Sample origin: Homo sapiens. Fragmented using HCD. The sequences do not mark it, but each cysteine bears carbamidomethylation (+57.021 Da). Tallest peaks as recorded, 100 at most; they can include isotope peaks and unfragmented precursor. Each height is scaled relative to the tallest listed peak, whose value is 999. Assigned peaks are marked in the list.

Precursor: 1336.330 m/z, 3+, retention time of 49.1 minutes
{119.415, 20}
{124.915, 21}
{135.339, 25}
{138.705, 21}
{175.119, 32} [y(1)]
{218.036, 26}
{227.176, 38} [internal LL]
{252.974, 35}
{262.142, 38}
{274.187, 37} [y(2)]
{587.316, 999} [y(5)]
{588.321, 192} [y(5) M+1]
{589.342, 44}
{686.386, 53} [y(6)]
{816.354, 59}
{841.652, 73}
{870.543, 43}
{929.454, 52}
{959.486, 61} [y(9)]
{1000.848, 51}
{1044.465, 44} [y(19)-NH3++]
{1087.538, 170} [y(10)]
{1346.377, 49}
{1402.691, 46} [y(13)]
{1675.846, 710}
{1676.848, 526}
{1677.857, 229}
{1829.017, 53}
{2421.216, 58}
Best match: [+43.0058]-ATVLESVYIDETRRLLDTEDELSDIQSDAVPSEVR
Certainty: 60%
Not ruled out: other, probability 40%